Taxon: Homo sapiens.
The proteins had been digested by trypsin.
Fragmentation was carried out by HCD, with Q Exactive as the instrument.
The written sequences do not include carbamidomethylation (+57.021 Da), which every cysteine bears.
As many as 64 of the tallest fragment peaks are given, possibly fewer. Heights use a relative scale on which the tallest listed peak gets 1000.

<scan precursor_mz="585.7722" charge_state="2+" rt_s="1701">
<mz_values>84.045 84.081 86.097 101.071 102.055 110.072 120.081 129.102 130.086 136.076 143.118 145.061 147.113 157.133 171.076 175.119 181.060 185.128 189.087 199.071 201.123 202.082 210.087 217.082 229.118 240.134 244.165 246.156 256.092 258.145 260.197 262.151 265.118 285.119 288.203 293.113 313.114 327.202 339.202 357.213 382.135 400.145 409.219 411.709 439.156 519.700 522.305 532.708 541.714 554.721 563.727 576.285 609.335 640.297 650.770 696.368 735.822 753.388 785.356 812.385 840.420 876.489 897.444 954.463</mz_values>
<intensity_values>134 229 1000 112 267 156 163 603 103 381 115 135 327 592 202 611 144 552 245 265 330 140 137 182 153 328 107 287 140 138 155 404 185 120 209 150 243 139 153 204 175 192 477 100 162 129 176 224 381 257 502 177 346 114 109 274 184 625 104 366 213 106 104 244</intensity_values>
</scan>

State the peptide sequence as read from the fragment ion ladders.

From precursor m/z 585.7722 and charge 2+, the neutral mass comes to 1169.530 Da.

y series from the C-terminal end, starting value H2O + H+ (19.018):
y1 175.119: +156.101 = R
y2 262.151: +87.032 = S
y3 409.219: +147.068 = F
y4 522.305: +113.086 = L/I
y5 609.335: +87.030 = S
y6 696.368: +87.033 = S
y7 753.388: +57.020 = G
y8 840.420: +87.032 = S
y9 897.444: +57.024 = G
y10 954.463: +57.019 = G
Final y -> MH+: 216.07 = tentatively D + T, or E + S, order unknown

Result: <gap 216.07>GGSGSSLFSR, incomplete where a mass is shown. Any L could be I.

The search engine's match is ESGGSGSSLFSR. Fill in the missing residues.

Gap 216.07 -> ES (216.075)
Its calculated mass is 1169.531 Da, and the precursor gives 1169.530.

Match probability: 99%
Interpreted peaks: {"84.045": "imm(E-H2O)", "86.097": "imm(L/I)", "102.055": "a1", "120.081": "imm(F)", "175.119": "y1", "189.087": "a2", "199.071": "b2-H2O", "202.082": "internal-SGG", "217.082": "b2", "256.092": "b3-H2O", "262.151": "y2", "313.114": "b4-H2O", "400.145": "b5-H2O", "409.219": "y3", "411.709": "y8-H2O^2", "522.305": "y4", "609.335": "y5", "696.368": "y6", "753.388": "y7", "840.420": "y8", "897.444": "y9", "954.463": "y10"}